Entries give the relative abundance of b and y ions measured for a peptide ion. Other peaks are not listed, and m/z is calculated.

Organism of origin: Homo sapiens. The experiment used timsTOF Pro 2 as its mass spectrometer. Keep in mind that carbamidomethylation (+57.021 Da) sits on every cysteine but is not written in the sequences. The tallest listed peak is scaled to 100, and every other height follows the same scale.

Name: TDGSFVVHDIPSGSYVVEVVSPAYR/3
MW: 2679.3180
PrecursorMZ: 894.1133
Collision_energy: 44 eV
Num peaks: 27
274.103 27 b3
506.272 52 y4
510.280 45 y9^2
593.304 100 y5
607.272 38 b6
628.301 38 b12^2
692.373 52 y6
700.328 56 b14^2
706.341 35 b7
781.860 40 b15^2
791.441 75 y7
805.415 53 y15^2
831.394 33 b16^2
843.400 31 b8
880.928 8 b17^2
920.484 74 y8
945.449 27 b18^2
958.427 24 b9
1019.552 45 y9
1044.518 43 b20^2
1071.510 28 b10
1118.620 39 y10
1136.560 18 b22^2
1232.629 28 y23^2
1255.595 59 b12
1399.649 16 b14
1562.712 15 b15

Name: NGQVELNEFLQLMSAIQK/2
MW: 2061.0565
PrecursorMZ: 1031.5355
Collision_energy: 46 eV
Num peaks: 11
300.130 54 b3
388.255 100 y3
528.241 75 b5
546.325 34 y5
677.365 37 y6
755.368 31 b7
790.449 59 y7
1031.479 44 b9
1178.660 65 y10
1421.746 28 y12
1534.830 27 y13

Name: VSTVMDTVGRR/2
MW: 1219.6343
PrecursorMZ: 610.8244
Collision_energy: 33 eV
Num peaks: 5
288.155 64 b3
588.358 73 y5
633.291 35 b6
834.425 28 y7
1046.530 100 b10

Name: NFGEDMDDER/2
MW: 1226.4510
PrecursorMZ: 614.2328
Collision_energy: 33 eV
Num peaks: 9
262.119 100 b2
304.162 83 y2
419.188 92 y3
563.210 91 b5
665.256 75 y5
780.283 97 y6
909.325 40 y7
966.347 96 y8
1113.415 79 y9

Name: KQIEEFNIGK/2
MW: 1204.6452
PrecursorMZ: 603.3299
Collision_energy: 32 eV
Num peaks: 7
431.261 100 y4
499.287 53 b4
578.330 82 y5
707.372 56 y6
836.415 86 y7
949.499 98 y8
1077.557 53 y9

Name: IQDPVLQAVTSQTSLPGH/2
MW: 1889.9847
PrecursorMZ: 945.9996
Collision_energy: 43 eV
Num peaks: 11
553.298 94 b5
666.382 79 b6
826.405 100 y8
865.478 50 b8
927.453 84 y9
964.546 85 b9
1026.521 94 y10
1152.626 50 b11
1225.617 51 y12
1534.822 43 y15
1581.848 56 b15

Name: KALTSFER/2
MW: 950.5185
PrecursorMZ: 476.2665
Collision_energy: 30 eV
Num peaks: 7
313.223 30 b3
451.230 27 y3
538.262 60 y4
639.310 65 y5
752.394 42 y6
777.414 33 b7
823.431 100 y7

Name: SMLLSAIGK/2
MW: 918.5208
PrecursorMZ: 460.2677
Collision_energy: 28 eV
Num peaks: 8
317.218 58 y3
332.164 34 b3
388.255 18 y4
475.287 94 y5
588.372 53 y6
603.317 63 b6
701.456 100 y7
832.496 26 y8